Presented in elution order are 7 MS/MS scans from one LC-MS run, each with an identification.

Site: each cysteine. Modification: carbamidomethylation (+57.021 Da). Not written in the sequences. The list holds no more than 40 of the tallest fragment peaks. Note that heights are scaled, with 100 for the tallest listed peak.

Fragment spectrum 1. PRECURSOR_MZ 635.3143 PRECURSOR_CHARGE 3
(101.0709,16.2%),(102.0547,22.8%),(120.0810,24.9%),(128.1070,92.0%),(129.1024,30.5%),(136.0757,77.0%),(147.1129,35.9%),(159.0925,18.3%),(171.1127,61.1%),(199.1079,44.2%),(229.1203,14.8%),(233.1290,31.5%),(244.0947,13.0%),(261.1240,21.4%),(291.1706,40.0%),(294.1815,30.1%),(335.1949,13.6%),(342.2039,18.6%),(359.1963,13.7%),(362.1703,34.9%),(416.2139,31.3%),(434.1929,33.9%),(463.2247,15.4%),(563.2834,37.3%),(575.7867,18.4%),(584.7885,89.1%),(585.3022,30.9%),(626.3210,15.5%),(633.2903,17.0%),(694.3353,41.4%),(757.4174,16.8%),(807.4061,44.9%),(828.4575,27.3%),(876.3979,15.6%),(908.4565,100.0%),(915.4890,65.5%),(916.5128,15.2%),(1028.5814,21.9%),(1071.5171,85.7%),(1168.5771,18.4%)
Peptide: (ac)-IYDAQNELSAATHLTSK
Conf.: secure
Molecular formula: C82H130N22O30 | Bonds covered: 8 of 16 | Source protein: DCC-interacting protein 13-alpha (APPL1, Q9UKG1) | Position in protein: 47-63 | Observed mass: 1902.921 Da
Annotated peaks:
(101.0709,16.2%) <Q immonium>,(102.0547,22.8%) <E immonium>,(120.0810,24.9%) <?>,(128.1070,92.0%) <a1>,(129.1024,30.5%) <y1-H2O>,(136.0757,77.0%) <Y immonium>,(147.1129,35.9%) <y1>,(159.0925,18.3%) <y3-H2O²⁺>,(171.1127,61.1%) <?>,(199.1079,44.2%) <?>,(229.1203,14.8%) <?>,(233.1290,31.5%) <?>,(244.0947,13.0%) <?>,(261.1240,21.4%) <?>,(291.1706,40.0%) <a2>,(294.1815,30.1%) <?>,(335.1949,13.6%) <y3>,(342.2039,18.6%) <?>,(359.1963,13.7%) <?>,(362.1703,34.9%) <?>,(416.2139,31.3%) <?>,(434.1929,33.9%) <b3>,(463.2247,15.4%) <?>,(563.2834,37.3%) <?>,(575.7867,18.4%) <?>,(584.7885,89.1%) <?>,(585.3022,30.9%) <?>,(626.3210,15.5%) <?>,(633.2903,17.0%) <b5>,(694.3353,41.4%) <?>,(757.4174,16.8%) <y7>,(807.4061,44.9%) <?>,(828.4575,27.3%) <y8>,(876.3979,15.6%) <?>,(908.4565,100.0%) <?>,(915.4890,65.5%) <y9>,(916.5128,15.2%) <?>,(1028.5814,21.9%) <y10>,(1071.5171,85.7%) <?>,(1168.5771,18.4%) <?>

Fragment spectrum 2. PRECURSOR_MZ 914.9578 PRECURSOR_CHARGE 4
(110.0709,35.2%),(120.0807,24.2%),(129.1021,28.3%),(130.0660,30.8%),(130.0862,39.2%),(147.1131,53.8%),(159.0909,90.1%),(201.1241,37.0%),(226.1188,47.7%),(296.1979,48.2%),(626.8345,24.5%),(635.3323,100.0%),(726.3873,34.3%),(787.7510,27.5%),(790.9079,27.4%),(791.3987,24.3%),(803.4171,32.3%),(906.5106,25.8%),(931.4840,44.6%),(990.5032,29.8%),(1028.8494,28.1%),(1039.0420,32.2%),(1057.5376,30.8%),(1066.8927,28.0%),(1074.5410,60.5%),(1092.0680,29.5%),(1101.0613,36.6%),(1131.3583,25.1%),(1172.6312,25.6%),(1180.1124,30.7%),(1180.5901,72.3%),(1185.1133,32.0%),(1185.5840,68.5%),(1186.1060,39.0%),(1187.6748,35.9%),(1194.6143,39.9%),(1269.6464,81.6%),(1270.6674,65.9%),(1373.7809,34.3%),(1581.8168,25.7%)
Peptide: VTLFLHNNEVFHEPHIADSWPQLQDHFSAVK as its M+1 isotope
Conf.: probable
Molecular formula: C169H243N45O47 | Bonds covered: 10 of 30 | Source protein: Multifunctional procollagen lysine hydroxylase and glycosyltransferase LH3 (PLOD3, O60568) | Position in protein: 328-358 | Observed mass: 3655.802 Da (M+1 peak)
Annotated peaks:
(110.0709,35.2%) <H immonium>,(120.0807,24.2%) <F immonium>,(129.1021,28.3%) <y1-H2O>,(130.0660,30.8%) <?>,(130.0862,39.2%) <y1-NH3>,(147.1131,53.8%) <y1>,(159.0909,90.1%) <W immonium>,(201.1241,37.0%) <b2>,(226.1188,47.7%) <PQ internal>,(296.1979,48.2%) <b3-H2O>,(626.8345,24.5%) <y11-NH3²⁺>,(635.3323,100.0%) <y11²⁺>,(726.3873,34.3%) <b12²⁺>,(787.7510,27.5%) <?>,(790.9079,27.4%) <b13²⁺>,(791.3987,24.3%) <?>,(803.4171,32.3%) <y7>,(906.5106,25.8%) <?>,(931.4840,44.6%) <y8>,(990.5032,29.8%) <?>,(1028.8494,28.1%) <?>,(1039.0420,32.2%) <?>,(1057.5376,30.8%) <b18²⁺>,(1066.8927,28.0%) <?>,(1074.5410,60.5%) <?>,(1092.0680,29.5%) <b19-H2O²⁺>,(1101.0613,36.6%) <b19²⁺>,(1131.3583,25.1%) <?>,(1172.6312,25.6%) <y10>,(1180.1124,30.7%) <?>,(1180.5901,72.3%) <?>,(1185.1133,32.0%) <?>,(1185.5840,68.5%) <b20-NH3²⁺>,(1186.1060,39.0%) <?>,(1187.6748,35.9%) <?>,(1194.6143,39.9%) <?>,(1269.6464,81.6%) <y11>,(1270.6674,65.9%) <?>,(1373.7809,34.3%) <?>,(1581.8168,25.7%) <?>

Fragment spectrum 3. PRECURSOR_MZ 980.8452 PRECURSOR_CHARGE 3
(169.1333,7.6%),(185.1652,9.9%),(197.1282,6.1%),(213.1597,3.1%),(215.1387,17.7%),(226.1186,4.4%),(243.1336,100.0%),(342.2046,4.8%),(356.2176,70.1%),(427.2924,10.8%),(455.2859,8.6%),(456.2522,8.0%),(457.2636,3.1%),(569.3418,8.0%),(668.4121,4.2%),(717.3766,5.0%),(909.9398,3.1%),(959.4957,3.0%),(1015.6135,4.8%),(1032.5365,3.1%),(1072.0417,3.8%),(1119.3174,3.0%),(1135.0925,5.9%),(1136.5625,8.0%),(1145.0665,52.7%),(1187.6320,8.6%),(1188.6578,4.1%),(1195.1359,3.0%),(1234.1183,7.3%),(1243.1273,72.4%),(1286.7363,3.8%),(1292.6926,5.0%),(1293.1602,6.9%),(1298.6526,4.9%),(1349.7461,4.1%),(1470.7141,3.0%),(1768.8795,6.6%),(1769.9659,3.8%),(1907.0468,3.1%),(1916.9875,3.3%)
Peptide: LELVPVPQSAHGDFYVGDAYLVLHTAK as its M+1 isotope
Conf.: probable
Molecular formula: C137H207N33O39 | Bonds covered: 10 of 26 | Source protein: Scinderin (SCIN, Q9Y6U3) | Position in protein: 27-53 | Observed mass: 2939.514 Da (M+1 peak)
Annotated peaks:
(169.1333,7.6%) <VP-CO internal>,(185.1652,9.9%) <LV-CO internal>,(197.1282,6.1%) <VP internal>,(213.1597,3.1%) <LV internal>,(215.1387,17.7%) <a2>,(226.1186,4.4%) <PQ internal>,(243.1336,100.0%) <b2>,(342.2046,4.8%) <ELV internal>,(356.2176,70.1%) <b3>,(427.2924,10.8%) <a4>,(455.2859,8.6%) <b4>,(456.2522,8.0%) <y4>,(457.2636,3.1%) <?>,(569.3418,8.0%) <y5>,(668.4121,4.2%) <y6>,(717.3766,5.0%) <?>,(909.9398,3.1%) <?>,(959.4957,3.0%) <?>,(1015.6135,4.8%) <y9>,(1032.5365,3.1%) <?>,(1072.0417,3.8%) <?>,(1119.3174,3.0%) <?>,(1135.0925,5.9%) <?>,(1136.5625,8.0%) <b21²⁺>,(1145.0665,52.7%) <y21²⁺>,(1187.6320,8.6%) <y11>,(1188.6578,4.1%) <?>,(1195.1359,3.0%) <?>,(1234.1183,7.3%) <b23-NH3²⁺>,(1243.1273,72.4%) <y23²⁺>,(1286.7363,3.8%) <?>,(1292.6926,5.0%) <?>,(1293.1602,6.9%) <?>,(1298.6526,4.9%) <?>,(1349.7461,4.1%) <?>,(1470.7141,3.0%) <?>,(1768.8795,6.6%) <y16>,(1769.9659,3.8%) <?>,(1907.0468,3.1%) <?>,(1916.9875,3.3%) <?>

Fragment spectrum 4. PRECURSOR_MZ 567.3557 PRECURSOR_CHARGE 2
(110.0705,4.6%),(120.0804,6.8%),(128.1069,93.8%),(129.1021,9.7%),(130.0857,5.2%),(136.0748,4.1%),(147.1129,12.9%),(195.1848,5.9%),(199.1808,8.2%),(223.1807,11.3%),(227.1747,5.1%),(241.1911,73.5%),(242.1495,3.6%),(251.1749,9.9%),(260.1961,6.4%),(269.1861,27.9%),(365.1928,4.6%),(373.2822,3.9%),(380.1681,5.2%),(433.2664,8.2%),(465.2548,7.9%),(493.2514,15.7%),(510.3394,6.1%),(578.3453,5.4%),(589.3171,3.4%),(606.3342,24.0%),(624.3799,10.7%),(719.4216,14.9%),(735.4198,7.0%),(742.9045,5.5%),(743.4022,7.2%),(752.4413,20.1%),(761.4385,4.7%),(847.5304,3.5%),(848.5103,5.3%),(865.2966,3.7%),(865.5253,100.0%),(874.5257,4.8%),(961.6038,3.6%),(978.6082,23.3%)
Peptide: (ac)-LILQNHILK
Conf.: secure
Molecular formula: C53H92N14O13 | Bonds covered: 7 of 8 | Source protein: Periostin (POSTN, Q15063) | Position in protein: 427-435 | Observed mass: 1132.697 Da
Annotated peaks:
(110.0705,4.6%) <H immonium>,(120.0804,6.8%) <?>,(128.1069,93.8%) <a1>,(129.1021,9.7%) <y1-H2O>,(130.0857,5.2%) <y1-NH3>,(136.0748,4.1%) <?>,(147.1129,12.9%) <y1>,(195.1848,5.9%) <?>,(199.1808,8.2%) <IL-CO internal>,(223.1807,11.3%) <?>,(227.1747,5.1%) <IL internal>,(241.1911,73.5%) <a2>,(242.1495,3.6%) <LQ internal>,(251.1749,9.9%) <b2-H2O>,(260.1961,6.4%) <y2>,(269.1861,27.9%) <b2>,(365.1928,4.6%) <NHI internal>,(373.2822,3.9%) <y3>,(380.1681,5.2%) <QNH internal>,(433.2664,8.2%) <y7²⁺>,(465.2548,7.9%) <?>,(493.2514,15.7%) <LQNH internal>,(510.3394,6.1%) <y4>,(578.3453,5.4%) <?>,(589.3171,3.4%) <?>,(606.3342,24.0%) <?>,(624.3799,10.7%) <?>,(719.4216,14.9%) <?>,(735.4198,7.0%) <y6-NH3>,(742.9045,5.5%) <?>,(743.4022,7.2%) <?>,(752.4413,20.1%) <y6>,(761.4385,4.7%) <?>,(847.5304,3.5%) <?>,(848.5103,5.3%) <?>,(865.2966,3.7%) <?>,(865.5253,100.0%) <y7>,(874.5257,4.8%) <?>,(961.6038,3.6%) <?>,(978.6082,23.3%) <y8>

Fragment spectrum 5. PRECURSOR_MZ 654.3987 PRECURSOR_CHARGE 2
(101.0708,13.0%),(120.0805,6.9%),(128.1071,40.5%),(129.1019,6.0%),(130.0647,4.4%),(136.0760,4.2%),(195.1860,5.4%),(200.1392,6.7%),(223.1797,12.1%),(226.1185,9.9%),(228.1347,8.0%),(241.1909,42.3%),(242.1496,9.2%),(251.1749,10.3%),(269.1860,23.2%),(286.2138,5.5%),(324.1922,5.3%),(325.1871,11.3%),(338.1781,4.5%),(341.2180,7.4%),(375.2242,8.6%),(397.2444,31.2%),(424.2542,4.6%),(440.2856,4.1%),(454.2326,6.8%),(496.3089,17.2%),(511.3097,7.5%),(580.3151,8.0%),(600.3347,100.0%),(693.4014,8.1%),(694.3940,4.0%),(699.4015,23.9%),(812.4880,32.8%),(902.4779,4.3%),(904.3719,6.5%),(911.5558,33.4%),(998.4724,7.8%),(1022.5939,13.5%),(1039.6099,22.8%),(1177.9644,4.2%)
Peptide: (ac)-LLQVLVPQVEK
Conf.: secure
Molecular formula: C61H106N14O17 | Bonds covered: 6 of 10 | Source protein: Protein HID1 (HID1, Q8IV36) | Position in protein: 700-710 | Observed mass: 1306.783 Da
Annotated peaks:
(101.0708,13.0%) <Q immonium>,(120.0805,6.9%) <?>,(128.1071,40.5%) <a1>,(129.1019,6.0%) <y1-H2O>,(130.0647,4.4%) <?>,(136.0760,4.2%) <?>,(195.1860,5.4%) <?>,(200.1392,6.7%) <QV-CO internal>,(223.1797,12.1%) <?>,(226.1185,9.9%) <PQ internal>,(228.1347,8.0%) <QV internal>,(241.1909,42.3%) <a2>,(242.1496,9.2%) <LQ internal>,(251.1749,10.3%) <b2-H2O>,(269.1860,23.2%) <b2>,(286.2138,5.5%) <?>,(324.1922,5.3%) <?>,(325.1871,11.3%) <VPQ internal>,(338.1781,4.5%) <?>,(341.2180,7.4%) <LQV internal>,(375.2242,8.6%) <y3>,(397.2444,31.2%) <b3>,(424.2542,4.6%) <VPQV internal>,(440.2856,4.1%) <QVLV internal>,(454.2326,6.8%) <PQVE internal>,(496.3089,17.2%) <b4>,(511.3097,7.5%) <y9-H2O²⁺>,(580.3151,8.0%) <?>,(600.3347,100.0%) <y5>,(693.4014,8.1%) <?>,(694.3940,4.0%) <?>,(699.4015,23.9%) <y6>,(812.4880,32.8%) <y7>,(902.4779,4.3%) <?>,(904.3719,6.5%) <?>,(911.5558,33.4%) <y8>,(998.4724,7.8%) <?>,(1022.5939,13.5%) <y9-NH3>,(1039.6099,22.8%) <y9>,(1177.9644,4.2%) <?>

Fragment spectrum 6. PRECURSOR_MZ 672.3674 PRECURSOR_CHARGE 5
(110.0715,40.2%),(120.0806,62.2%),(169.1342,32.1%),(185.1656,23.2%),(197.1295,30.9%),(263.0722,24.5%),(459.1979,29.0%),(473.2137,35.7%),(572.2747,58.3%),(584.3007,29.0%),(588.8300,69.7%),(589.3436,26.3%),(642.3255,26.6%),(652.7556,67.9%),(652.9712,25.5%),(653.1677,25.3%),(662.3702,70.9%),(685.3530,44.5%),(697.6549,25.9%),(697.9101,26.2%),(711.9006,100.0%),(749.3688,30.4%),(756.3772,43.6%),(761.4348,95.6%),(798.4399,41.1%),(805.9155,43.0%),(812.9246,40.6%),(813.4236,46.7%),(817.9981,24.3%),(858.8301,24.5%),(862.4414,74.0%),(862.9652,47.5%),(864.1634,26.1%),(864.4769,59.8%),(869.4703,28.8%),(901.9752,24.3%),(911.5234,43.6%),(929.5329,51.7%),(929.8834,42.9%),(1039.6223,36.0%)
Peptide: VPM(ox)DIPVFTGTHADLLIVVFHKIITSGHQR
Conf.: probable
Molecular formula: C154H245N41O41S | Bonds covered: 16 of 29 | Source protein: Protein HID1 (HID1, Q8IV36) | Position in protein: 447-476 | Observed mass: 3356.801 Da
Annotated peaks:
(110.0715,40.2%) <H immonium>,(120.0806,62.2%) <F immonium>,(169.1342,32.1%) <a2>,(185.1656,23.2%) <?>,(197.1295,30.9%) <b2>,(263.0722,24.5%) <M(ox)D internal>,(459.1979,29.0%) <b4>,(473.2137,35.7%) <?>,(572.2747,58.3%) <b5>,(584.3007,29.0%) <y5>,(588.8300,69.7%) <y10²⁺>,(589.3436,26.3%) <?>,(642.3255,26.6%) <?>,(652.7556,67.9%) <?>,(652.9712,25.5%) <?>,(653.1677,25.3%) <?>,(662.3702,70.9%) <y11²⁺>,(685.3530,44.5%) <y6>,(697.6549,25.9%) <?>,(697.9101,26.2%) <?>,(711.9006,100.0%) <y12²⁺>,(749.3688,30.4%) <b14²⁺>,(756.3772,43.6%) <?>,(761.4348,95.6%) <y13²⁺>,(798.4399,41.1%) <y7>,(805.9155,43.0%) <b15²⁺>,(812.9246,40.6%) <?>,(813.4236,46.7%) <?>,(817.9981,24.3%) <y14²⁺>,(858.8301,24.5%) <?>,(862.4414,74.0%) <b16²⁺>,(862.9652,47.5%) <?>,(864.1634,26.1%) <y23³⁺>,(864.4769,59.8%) <?>,(869.4703,28.8%) <?>,(901.9752,24.3%) <?>,(911.5234,43.6%) <y8>,(929.5329,51.7%) <y25³⁺>,(929.8834,42.9%) <?>,(1039.6223,36.0%) <y9>

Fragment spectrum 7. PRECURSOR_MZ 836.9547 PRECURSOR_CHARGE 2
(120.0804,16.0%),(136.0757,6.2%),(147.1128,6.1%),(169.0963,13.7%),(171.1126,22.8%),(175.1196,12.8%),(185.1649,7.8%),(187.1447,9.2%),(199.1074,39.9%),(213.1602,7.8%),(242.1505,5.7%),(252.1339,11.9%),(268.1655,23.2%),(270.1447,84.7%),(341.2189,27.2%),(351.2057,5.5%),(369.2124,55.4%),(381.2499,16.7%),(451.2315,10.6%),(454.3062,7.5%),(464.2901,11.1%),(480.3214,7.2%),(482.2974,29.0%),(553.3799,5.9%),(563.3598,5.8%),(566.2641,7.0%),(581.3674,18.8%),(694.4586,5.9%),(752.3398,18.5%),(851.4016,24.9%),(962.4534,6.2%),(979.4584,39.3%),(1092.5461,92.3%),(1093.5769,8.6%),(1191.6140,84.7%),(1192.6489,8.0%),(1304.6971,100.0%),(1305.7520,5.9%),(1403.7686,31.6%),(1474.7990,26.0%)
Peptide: TPAVLVLQVWDFER
Conf.: secure
Molecular formula: C79H121N19O21 | Bonds covered: 11 of 13 | Source protein: Fer-1-like protein 6 (FER1L6, Q2WGJ9) | Position in protein: 1688-1701 | Observed mass: 1671.895 Da
Annotated peaks:
(120.0804,16.0%) <F immonium>,(136.0757,6.2%) <?>,(147.1128,6.1%) <?>,(169.0963,13.7%) <PA internal>,(171.1126,22.8%) <a2>,(175.1196,12.8%) <y1>,(185.1649,7.8%) <VL-CO internal>,(187.1447,9.2%) <?>,(199.1074,39.9%) <b2>,(213.1602,7.8%) <VL internal>,(242.1505,5.7%) <a3>,(252.1339,11.9%) <b3-H2O>,(268.1655,23.2%) <PAV internal>,(270.1447,84.7%) <b3>,(341.2189,27.2%) <a4>,(351.2057,5.5%) <b4-H2O>,(369.2124,55.4%) <b4>,(381.2499,16.7%) <PAVL internal>,(451.2315,10.6%) <y3>,(454.3062,7.5%) <?>,(464.2901,11.1%) <b5-H2O>,(480.3214,7.2%) <PAVLV internal>,(482.2974,29.0%) <b5>,(553.3799,5.9%) <?>,(563.3598,5.8%) <b6-H2O>,(566.2641,7.0%) <y4>,(581.3674,18.8%) <b6>,(694.4586,5.9%) <b7>,(752.3398,18.5%) <y5>,(851.4016,24.9%) <y6>,(962.4534,6.2%) <y7-NH3>,(979.4584,39.3%) <y7>,(1092.5461,92.3%) <y8>,(1093.5769,8.6%) <?>,(1191.6140,84.7%) <y9>,(1192.6489,8.0%) <?>,(1304.6971,100.0%) <y10>,(1305.7520,5.9%) <?>,(1403.7686,31.6%) <y11>,(1474.7990,26.0%) <y12>

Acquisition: The biological material was derived from Homo sapiens. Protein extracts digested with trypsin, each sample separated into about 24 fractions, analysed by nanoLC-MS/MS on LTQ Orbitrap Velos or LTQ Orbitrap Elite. The protein sample was treated with trypsin for digestion. Method used for fragmentation: HCD.